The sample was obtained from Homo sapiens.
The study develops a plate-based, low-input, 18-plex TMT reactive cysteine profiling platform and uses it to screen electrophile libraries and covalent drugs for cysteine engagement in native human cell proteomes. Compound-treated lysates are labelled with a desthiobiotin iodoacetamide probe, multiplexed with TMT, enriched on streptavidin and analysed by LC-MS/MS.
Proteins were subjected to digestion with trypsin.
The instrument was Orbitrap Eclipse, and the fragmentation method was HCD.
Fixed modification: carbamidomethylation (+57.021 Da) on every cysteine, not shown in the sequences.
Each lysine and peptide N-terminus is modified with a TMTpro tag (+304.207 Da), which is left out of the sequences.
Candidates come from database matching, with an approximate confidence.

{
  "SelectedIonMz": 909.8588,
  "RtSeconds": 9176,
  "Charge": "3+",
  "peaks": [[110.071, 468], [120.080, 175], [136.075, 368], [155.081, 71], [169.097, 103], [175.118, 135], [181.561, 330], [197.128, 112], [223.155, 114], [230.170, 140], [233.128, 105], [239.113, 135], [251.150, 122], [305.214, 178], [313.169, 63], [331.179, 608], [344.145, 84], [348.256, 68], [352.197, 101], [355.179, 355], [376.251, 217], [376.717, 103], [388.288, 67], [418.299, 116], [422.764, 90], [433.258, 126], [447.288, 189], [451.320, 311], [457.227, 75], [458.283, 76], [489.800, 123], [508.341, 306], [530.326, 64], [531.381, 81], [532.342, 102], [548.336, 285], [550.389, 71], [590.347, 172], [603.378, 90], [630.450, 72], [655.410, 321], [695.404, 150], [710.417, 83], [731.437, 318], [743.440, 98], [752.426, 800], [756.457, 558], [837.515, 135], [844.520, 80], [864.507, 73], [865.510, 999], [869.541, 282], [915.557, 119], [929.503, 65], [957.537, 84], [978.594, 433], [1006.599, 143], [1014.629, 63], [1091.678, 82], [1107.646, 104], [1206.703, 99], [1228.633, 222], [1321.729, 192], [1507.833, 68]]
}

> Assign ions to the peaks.
y1 451.320 | y2 508.341 | y3 655.410 | y4 756.457 | y5 869.541 | y6 1006.599 | y7 1107.646 | b1 376.251 | b2 447.288 | b3 548.336 | b4 695.404 | b5 752.426 | b6 865.510 | b7 978.594 | b8 1091.678 | b9 1206.703 | b10 1321.729 | b12 1507.833 | b3-H2O 530.326 | a1 348.256 | a6 837.515 | internal HL-CO 223.155 | internal TH 239.113 | internal HL 251.150 | internal LDD 344.145 | internal LTH 352.197 | internal ILDD 457.227 | imm. H 110.071 | imm. F 120.080 | cleaved tag 305.214

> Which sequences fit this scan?
AATFGLILDDVSLTHLTFGK, almost certain

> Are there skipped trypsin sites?
No.

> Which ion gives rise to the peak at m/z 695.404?
mz=695.404; ion=b4; description=the first 4 residues (AATF), charge 1+

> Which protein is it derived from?
Prohibitin 1 (PHB1, P35232), residues 158 to 177.